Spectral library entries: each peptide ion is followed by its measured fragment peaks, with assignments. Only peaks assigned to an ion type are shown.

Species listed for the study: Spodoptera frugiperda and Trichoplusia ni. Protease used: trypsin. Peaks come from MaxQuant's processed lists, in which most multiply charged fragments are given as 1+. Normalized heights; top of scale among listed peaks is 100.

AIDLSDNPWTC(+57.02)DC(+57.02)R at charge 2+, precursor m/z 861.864
157.134	57	a2
175.119	32	y1
185.129	36	b2
201.123	30	int(LS)
229.118	25	int(ID)
230.077	10	int(DN)
298.140	8	int(DLS-H2O)
300.156	77	b3
316.150	6	int(DLS)
335.149	65	y2
342.203	22	int(IDL)
450.175	6	y3
610.206	18	y4
711.252	26	y5
897.333	15	y6
994.386	100	y7
1108.432	32	y8
1223.456	12	y9
1310.487	37	y10
1423.569	7	y11
Confidence in the match: 99%